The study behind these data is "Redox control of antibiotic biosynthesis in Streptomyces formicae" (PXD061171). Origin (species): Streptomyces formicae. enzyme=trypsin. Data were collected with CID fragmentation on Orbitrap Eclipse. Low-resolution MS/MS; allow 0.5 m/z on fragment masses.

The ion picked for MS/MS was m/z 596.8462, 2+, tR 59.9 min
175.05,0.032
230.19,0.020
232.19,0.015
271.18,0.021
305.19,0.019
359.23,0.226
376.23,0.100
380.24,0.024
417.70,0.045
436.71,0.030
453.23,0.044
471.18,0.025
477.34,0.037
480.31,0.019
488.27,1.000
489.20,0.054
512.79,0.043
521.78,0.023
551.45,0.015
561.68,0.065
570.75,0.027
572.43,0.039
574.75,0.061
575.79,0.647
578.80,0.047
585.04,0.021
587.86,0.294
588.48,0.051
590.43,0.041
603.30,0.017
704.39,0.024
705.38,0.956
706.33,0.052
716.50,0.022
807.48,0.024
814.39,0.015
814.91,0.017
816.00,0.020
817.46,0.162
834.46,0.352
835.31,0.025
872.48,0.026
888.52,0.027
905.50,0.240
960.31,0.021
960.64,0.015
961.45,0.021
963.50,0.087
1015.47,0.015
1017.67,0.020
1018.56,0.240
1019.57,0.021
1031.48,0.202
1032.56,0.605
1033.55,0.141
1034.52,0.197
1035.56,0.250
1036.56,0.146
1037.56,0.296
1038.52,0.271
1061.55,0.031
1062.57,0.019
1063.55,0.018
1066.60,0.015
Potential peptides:
#1 [+304.2071]-ATLDEALR: 99%
PTMs: a TMTpro tag on the N-terminus; Formula: C45[13C]7H90N12[15N]2O17; Mass error: -0.5 ppm; Explained intensity: 51%; Bond coverage: 7 of 7; From protein: UTP--glucose-1-phosphate uridylyltransferase (KY5_0696c, A0A291Q2M0); Protein positions: 270-277; Protein's organism: Streptomyces formicae; Residues the ladder does not order: none
Peaks accounted for: {"y1 +R": 175.05, "y3 +AL": 359.23, "y4 +E": 488.27, "y6 +LD": 716.50, "y7 +T": 817.46, "b1 +[+304.2071]-A": 376.23, "b2 +T": 477.34, "b3 +L": 590.43, "b4 +D": 705.38, "b5 +E": 834.46, "b6 +A": 905.50, "b7 +L": 1018.56, "y2-NH3": 271.18, "y4-NH3": 471.18, "b3-H2O": 572.43, "precursor-H2O^2+": 587.86, "y4 M+1": 489.20, "b4 M+1": 706.33, "b5 M+1": 835.31, "b7 M+1": 1019.57}